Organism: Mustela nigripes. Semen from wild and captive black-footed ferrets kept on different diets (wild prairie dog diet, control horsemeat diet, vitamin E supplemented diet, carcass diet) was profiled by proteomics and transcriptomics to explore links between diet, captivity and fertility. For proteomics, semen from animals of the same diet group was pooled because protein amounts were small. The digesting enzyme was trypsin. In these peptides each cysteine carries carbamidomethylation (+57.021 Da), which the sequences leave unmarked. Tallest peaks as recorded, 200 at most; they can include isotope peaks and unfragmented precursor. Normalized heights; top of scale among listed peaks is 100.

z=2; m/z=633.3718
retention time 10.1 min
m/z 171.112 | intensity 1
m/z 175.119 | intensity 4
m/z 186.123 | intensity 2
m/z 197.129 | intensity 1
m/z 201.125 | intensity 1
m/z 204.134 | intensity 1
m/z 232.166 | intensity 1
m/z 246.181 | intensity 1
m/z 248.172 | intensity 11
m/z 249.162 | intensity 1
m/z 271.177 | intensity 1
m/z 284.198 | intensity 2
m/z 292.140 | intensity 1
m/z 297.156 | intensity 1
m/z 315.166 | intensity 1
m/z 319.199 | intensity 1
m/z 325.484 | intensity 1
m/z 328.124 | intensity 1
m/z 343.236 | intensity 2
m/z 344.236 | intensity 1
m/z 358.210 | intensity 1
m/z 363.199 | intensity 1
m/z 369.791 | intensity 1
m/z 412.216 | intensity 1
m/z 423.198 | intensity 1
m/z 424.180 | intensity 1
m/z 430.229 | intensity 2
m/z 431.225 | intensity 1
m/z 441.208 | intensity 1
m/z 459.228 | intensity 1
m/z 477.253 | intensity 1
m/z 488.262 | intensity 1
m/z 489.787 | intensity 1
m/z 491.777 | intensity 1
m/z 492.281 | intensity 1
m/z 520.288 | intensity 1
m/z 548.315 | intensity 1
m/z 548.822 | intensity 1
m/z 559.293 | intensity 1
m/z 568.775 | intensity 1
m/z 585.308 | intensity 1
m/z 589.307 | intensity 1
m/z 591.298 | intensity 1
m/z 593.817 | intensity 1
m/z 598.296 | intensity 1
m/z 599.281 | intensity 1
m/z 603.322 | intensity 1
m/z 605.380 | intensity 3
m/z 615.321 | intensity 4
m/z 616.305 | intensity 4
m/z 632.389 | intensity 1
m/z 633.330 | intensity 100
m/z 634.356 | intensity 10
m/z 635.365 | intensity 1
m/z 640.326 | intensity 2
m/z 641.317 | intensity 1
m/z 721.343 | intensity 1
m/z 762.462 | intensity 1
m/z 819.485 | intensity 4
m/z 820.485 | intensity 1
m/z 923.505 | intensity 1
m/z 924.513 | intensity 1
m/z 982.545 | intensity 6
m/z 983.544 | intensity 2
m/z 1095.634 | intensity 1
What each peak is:
* 246.181 = y2 +VK
* 343.236 = y3 +P
* 762.462 = y7
* 819.485 = y8 +G
* 982.545 = y9 +Y
* 491.777 = y9^2
* 1095.634 = y10 +I
* 548.315 = y10^2
* 171.112 = b2 +GL
* 284.198 = b3 +I
* 923.505 = b9
* 520.288 = y5-NH3
* 292.140 = internal-PGH
* 488.262 = internal-PGHPV
* 344.236 = y3 iso1
* 492.281 = y9^2 iso1
* 820.485 = y8 iso1
* 924.513 = b9 iso1
* 983.544 = y9 iso1
Peptide: GLIYGKPGHPVK
Estimated probability: 99%
Not ruled out: none close
Modified residues: none | Elemental formula: C60H96N16O14 | Theoretical neutral mass: 1264.7292 Da | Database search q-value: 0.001 | Measured neutral mass: 1264.729 Da | Residues whose order the peaks leave open: G1-L2, K6-H9, V11-K12